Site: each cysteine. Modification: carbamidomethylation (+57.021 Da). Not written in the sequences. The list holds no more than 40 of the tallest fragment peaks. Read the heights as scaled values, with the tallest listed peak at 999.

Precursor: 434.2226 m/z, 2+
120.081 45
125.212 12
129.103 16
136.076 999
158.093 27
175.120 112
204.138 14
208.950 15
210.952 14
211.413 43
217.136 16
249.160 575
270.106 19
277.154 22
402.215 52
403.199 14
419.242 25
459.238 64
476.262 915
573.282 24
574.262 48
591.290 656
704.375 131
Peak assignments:
- y1 +R, 175.120
- y3 +PF, 419.242
- y4 +G, 476.262
- y5 +D, 591.290
- y6 +I, 704.375
- b2 +YI, 277.154
- y1-17, 158.093
- y3-17, 402.215
- y4-17, 459.238
- y5-18, 573.282
- y5-17, 574.262
- a2, 249.160
- immonium F, 120.081
- immonium Y, 136.076
Interpretation: YIDGPFR
Conf.: near certain, 99%
Other contenders: n/a
Elemental formula: C41H58N10O11
Matched intensity: 96%
Backbone bonds with an ion: 5 of 6
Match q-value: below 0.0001
Protein match: Coenzyme Q-binding protein COQ10 START domain-containing protein (BruAb1_1129, Q57D16)
Protein's organism: Brucella abortus
Precursor neutral mass: 866.431 Da

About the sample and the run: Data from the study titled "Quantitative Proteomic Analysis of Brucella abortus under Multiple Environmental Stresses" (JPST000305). Species sampled: Brucella abortus. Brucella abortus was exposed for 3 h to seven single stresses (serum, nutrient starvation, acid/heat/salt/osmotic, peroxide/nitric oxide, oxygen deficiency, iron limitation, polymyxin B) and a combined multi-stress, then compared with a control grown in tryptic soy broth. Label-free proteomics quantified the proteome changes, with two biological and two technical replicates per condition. Sample conditions: strain: 104-M; material: cells. Digestion: trypsin. Note that the instrument was Q Exactive.